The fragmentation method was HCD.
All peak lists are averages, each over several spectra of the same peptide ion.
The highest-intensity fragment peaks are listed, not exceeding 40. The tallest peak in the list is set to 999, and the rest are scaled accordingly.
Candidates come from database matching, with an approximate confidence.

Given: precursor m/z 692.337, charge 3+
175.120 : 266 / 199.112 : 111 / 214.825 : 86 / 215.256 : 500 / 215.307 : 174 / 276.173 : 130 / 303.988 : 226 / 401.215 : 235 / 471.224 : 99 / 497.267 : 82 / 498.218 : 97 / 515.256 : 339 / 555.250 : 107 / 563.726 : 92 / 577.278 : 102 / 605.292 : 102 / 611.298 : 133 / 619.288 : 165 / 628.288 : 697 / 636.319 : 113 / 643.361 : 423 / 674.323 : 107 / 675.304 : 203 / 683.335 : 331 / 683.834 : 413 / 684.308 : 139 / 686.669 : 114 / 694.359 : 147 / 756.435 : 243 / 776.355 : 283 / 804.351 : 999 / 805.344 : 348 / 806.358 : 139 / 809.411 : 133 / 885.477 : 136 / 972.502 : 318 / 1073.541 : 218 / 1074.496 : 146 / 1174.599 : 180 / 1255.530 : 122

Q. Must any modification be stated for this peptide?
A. No, none.

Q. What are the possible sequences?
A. RMGWSGEPTTSELKNPER - very strong, 99%

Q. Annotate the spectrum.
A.
- 175.120: y(1)
- 199.112: internal PT
- 401.215: y(3)
- 498.218: y(4)-NH3
- 515.256: y(4)
- 636.319: y(11)^2
- 643.361: y(5)
- 675.304: b(6)
- 686.669: parent-NH3^3
- 756.435: y(6)
- 776.355: a(7)
- 804.351: b(7)
- 805.344: b(7) isotope
- 806.358: b(7) 2nd isotope
- 885.477: y(7)
- 972.502: y(8)
- 1073.541: y(9)
- 1174.599: y(10)